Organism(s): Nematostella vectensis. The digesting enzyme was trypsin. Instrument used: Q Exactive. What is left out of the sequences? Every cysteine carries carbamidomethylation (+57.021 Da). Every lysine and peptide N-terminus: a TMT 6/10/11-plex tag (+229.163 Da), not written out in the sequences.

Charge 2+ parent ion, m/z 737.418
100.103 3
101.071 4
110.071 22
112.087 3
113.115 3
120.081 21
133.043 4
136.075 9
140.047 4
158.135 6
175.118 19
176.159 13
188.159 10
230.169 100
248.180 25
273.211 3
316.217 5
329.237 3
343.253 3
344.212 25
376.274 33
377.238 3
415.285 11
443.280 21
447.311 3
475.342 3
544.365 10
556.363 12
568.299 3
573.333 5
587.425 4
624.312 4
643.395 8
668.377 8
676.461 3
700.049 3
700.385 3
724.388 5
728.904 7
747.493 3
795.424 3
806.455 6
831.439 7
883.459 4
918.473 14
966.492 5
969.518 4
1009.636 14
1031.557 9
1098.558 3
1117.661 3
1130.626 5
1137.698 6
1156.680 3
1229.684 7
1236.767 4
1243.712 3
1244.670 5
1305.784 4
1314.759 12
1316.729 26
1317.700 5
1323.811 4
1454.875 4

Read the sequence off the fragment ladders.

The precursor is at m/z 737.418, its charge is 2+, and its neutral mass is 1472.821 Da.

y series, read from the C-terminus, beginning at water plus a proton (19.018):
y1 376.274: +357.256 = K(+229.16)
y3 668.377: +292.103 = a gap that may be E + Y (this step gives no order)
y4 831.439: +163.062 = Y
y5 918.473: +87.034 = S
y6 1031.557: +113.084 = L/I
y7 1130.626: +99.069 = V
From the last y ion to the intact peptide (MH+): 343.20 = N with the terminal +229.16

Starting from a proton (1.007), the b series reads from the N-terminus:
b1 344.212: +343.205 = N with the terminal +229.16
b2 443.280: +99.068 = V
b3 556.363: +113.083 = L/I
b4 643.395: +87.032 = S
b5 806.455: +163.060 = Y
b6 969.518: +163.063 = Y
b7 1098.558: +129.040 = E
End of the b ladder to MH+ - H2O: 357.26 = K(+229.16)

Match = NVLSYYEK, mass (calc.) = 1472.828 Da. Note that the steps do not separate L from I.

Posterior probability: 0.99
Peak labels:
ion	m/z
imm(Y)	136.075
cleaved tag	230.169
a1	316.217
b1	344.212
y1	376.274
a2	415.285
b2	443.280
b3	556.363
b4	643.395
y3	668.377
parent-NH3++	728.904
b5	806.455
y4	831.439
y5	918.473
b6	969.518
y6	1031.557
b7	1098.558
y7	1130.626